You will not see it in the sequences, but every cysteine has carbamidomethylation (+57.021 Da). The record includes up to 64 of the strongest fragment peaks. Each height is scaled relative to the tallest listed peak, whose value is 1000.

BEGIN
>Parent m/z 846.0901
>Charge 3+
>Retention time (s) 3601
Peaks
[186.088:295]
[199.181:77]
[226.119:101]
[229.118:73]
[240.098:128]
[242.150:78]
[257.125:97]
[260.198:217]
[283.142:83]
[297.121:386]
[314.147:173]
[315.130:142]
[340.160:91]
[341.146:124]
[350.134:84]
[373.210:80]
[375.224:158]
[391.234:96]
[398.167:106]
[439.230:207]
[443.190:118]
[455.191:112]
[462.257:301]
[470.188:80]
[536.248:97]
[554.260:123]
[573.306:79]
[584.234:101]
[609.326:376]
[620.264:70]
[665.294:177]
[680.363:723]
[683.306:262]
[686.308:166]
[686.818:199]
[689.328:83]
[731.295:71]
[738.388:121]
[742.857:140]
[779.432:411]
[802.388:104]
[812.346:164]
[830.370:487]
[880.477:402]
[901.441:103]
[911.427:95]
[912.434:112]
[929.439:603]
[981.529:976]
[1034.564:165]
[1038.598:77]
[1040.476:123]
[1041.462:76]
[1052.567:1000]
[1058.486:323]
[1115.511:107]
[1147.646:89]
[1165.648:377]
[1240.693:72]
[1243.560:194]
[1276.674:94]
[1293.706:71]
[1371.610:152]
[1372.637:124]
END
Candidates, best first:
  VGGPQDEFVEGQQLATTVAFSDLK | 0.99
PTMs: none; Molecular formula: C112H174N28O39; Calculated mass: 2535.2493 Da; Precursor mass error: -0.3 ppm; Backbone bonds with an ion: 18 of 23; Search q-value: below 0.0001; Source protein: Transcription initiation factor IIB (FUG_LOCUS145449, A0A2H3G4R2); Residues: 77-100; Taxon: Gibberella zeae; Measured neutral mass: 2535.248 Da
Assigned peaks: y2 at 260.198, y3 at 375.224, y4 at 462.257, y5 at 609.326, y6 at 680.363, y7 at 779.432, y8 at 880.477, y9 at 981.529, y10 at 1052.567, y11 at 1165.648, y12 at 1293.706, b5 at 439.230, b6 at 554.260, b7 at 683.306, b8 at 830.370, b9 at 929.439, b10 at 1058.486, b11 at 1115.511, b12 at 1243.560, b13 at 1371.610, y10-H2O at 1034.564, y11-H2O at 1147.646, y12-NH3 at 1276.674, b6-H2O at 536.248, b7-H2O at 665.294, b9-H2O at 911.427, b10-H2O at 1040.476, b10-NH3 at 1041.462, a9 at 901.441, internal-GQ at 186.088, internal-PQ at 226.119, internal-VE at 229.118, internal-QL at 242.150, internal-QQ at 257.125, internal-GPQ at 283.142, internal-EGQ-H2O at 297.121, internal-GQQ at 314.147, internal-EGQ at 315.130, internal-GGPQ at 340.160, internal-PQD at 341.146, internal-FSD at 350.134, internal-ATTV at 373.210, internal-GPQD at 398.167, internal-EGQQ at 443.190, internal-PQDE at 470.188

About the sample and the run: The sample was obtained from Fusarium graminearum. The digestion used trypsin. Analysis was carried out on Q Exactive.